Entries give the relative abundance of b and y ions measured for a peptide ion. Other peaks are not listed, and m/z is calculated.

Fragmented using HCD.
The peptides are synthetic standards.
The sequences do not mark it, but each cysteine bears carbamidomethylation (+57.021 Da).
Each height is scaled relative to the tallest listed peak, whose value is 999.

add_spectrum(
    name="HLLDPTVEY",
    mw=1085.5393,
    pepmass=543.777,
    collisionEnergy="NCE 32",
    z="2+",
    ions=[
    (182.081,801,"y1"),
    (240.134,58,"b4²⁺"),
    (251.150,441,"b2"),
    (288.661,23,"b5²⁺"),
    (311.124,81,"y2"),
    (364.234,174,"b3"),
    (479.261,999,"b4"),
    (576.314,58,"b5"),
    (608.293,23,"y5"),
    (677.362,523,"b6"),
    (776.430,488,"b7"),
    (905.473,256,"b8")
]
)

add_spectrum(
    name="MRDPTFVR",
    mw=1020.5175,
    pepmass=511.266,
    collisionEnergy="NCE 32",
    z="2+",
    ions=[
    (175.119,390,"y1"),
    (274.187,30,"y2"),
    (288.149,100,"b2"),
    (367.695,30,"y6²⁺"),
    (403.176,579,"b3"),
    (445.746,30,"y7²⁺"),
    (522.303,30,"y4"),
    (601.276,110,"b5"),
    (619.356,999,"y5"),
    (734.383,230,"y6"),
    (748.345,250,"b6"),
    (847.413,160,"b7")
]
)

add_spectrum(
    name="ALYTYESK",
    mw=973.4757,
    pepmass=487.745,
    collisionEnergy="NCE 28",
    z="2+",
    ions=[
    (185.128,268,"b2"),
    (234.145,171,"y2"),
    (363.187,73,"y3"),
    (395.685,73,"y6²⁺"),
    (526.251,195,"y4"),
    (627.298,390,"y5"),
    (790.362,999,"y6"),
    (903.446,49,"y7")
]
)

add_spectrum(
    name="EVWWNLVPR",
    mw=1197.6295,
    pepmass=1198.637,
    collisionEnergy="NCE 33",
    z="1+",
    ions=[
    (272.172,999,"y2"),
    (371.240,240,"y3"),
    (415.198,769,"b3"),
    (484.324,270,"y4"),
    (601.277,190,"b4"),
    (715.320,509,"b5"),
    (828.404,769,"b6"),
    (927.472,230,"b7"),
    (1069.594,549,"y8")
]
)

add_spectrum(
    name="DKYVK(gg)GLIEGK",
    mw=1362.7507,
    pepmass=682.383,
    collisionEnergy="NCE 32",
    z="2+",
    ions=[
    (147.113,340,"y1"),
    (204.134,879,"y2"),
    (244.129,579,"b2"),
    (333.177,569,"y3"),
    (407.193,470,"b3"),
    (446.261,340,"y4"),
    (506.261,360,"b4"),
    (560.822,170,"y9²⁺"),
    (616.366,999,"y6"),
    (624.869,320,"y10²⁺"),
    (748.399,340,"b5"),
    (805.420,60,"b6"),
    (858.504,989,"y7"),
    (918.504,310,"b7"),
    (957.573,859,"y8"),
    (1031.588,340,"b8"),
    (1120.636,909,"y9"),
    (1160.631,320,"b9")
]
)

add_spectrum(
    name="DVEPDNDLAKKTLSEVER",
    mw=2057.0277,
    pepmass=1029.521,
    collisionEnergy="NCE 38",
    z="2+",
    ions=[
    (175.119,699,"y1"),
    (215.103,450,"b2"),
    (304.162,80,"y2"),
    (344.145,80,"b3"),
    (403.230,270,"y3"),
    (532.273,80,"y4"),
    (545.317,40,"y9²⁺"),
    (580.835,40,"y10²⁺"),
    (619.305,370,"y5"),
    (637.377,140,"y11²⁺"),
    (670.268,50,"b6"),
    (732.389,300,"y6"),
    (751.912,170,"y13²⁺"),
    (809.426,90,"y14²⁺"),
    (833.436,999,"y7"),
    (857.952,669,"y15²⁺"),
    (922.473,40,"y16²⁺"),
    (961.531,989,"y8"),
    (972.008,50,"y17²⁺"),
    (1089.626,679,"y9"),
    (1160.663,619,"y10"),
    (1273.747,310,"y11"),
    (1388.774,70,"y12"),
    (1502.817,50,"y13")
]
)

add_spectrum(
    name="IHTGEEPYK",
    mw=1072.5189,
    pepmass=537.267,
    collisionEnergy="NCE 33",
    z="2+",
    ions=[
    (147.113,190,"y1"),
    (251.150,929,"b2"),
    (310.176,80,"y2"),
    (352.198,100,"b3"),
    (382.682,10,"b7²⁺"),
    (407.229,519,"y3"),
    (480.725,829,"y8²⁺"),
    (538.262,30,"b5"),
    (665.314,20,"y5"),
    (667.305,110,"b6"),
    (722.336,240,"y6"),
    (764.357,10,"b7"),
    (823.383,999,"y7"),
    (927.421,20,"b8"),
    (960.442,40,"y8")
]
)